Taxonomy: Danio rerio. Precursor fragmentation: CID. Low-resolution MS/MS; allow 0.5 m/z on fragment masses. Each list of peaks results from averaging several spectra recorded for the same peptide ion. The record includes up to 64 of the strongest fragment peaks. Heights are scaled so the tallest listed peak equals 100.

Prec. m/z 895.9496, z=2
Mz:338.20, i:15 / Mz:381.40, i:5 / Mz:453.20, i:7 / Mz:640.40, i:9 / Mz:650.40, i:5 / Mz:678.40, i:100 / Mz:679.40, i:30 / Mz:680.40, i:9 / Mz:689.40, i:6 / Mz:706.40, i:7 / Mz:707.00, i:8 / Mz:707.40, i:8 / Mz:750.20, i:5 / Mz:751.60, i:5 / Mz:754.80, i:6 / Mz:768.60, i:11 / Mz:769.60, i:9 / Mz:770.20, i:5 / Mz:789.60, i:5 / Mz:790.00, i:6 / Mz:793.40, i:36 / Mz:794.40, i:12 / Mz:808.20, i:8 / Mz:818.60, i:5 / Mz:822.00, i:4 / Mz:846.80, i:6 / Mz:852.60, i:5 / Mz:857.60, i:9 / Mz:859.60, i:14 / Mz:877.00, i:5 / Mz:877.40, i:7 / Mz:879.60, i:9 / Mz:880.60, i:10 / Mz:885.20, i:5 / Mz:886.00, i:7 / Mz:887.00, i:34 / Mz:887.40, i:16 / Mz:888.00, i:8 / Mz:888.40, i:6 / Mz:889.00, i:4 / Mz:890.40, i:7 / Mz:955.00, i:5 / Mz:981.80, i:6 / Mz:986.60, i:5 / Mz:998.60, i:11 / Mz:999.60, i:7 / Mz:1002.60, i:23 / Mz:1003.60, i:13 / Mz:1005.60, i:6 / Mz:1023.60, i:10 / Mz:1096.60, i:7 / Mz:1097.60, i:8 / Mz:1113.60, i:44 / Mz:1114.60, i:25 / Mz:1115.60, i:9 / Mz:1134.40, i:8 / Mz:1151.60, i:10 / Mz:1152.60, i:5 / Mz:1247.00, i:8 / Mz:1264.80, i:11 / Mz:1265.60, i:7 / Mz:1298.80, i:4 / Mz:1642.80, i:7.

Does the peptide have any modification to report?
No.

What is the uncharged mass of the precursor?
The calculation (m/z − 1.00728) × 2 returns 1789.885 Da.

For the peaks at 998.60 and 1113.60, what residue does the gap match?
The spacing of 115.00 matches aspartate (D), whose residue mass is 115.03.

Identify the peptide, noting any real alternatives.
ALQTLIQETDPGADYR, probability 0.99

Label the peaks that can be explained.
338.20 = y(2), 453.20 = y(3), 640.40 = b(6), 678.40 = y(6), 679.40 = y(6) isotope, 689.40 = y(12)^2+, 751.60 = b(7)-17, 768.60 = b(7), 793.40 = y(7), 794.40 = y(7) isotope, 877.40 = y(8)-17, 879.60 = b(8)-18, 880.60 = b(8)-17, 887.00 = prec-18^2+, 998.60 = b(9), 999.60 = b(9) isotope, 1005.60 = y(9)-18, 1023.60 = y(9), 1096.60 = b(10)-17, 1113.60 = b(10), 1114.60 = b(10) isotope, 1151.60 = y(10), 1152.60 = y(10) isotope, 1264.80 = y(11)

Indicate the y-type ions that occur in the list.
y2, y3, y6, y7, y9, y10, y11 and y12.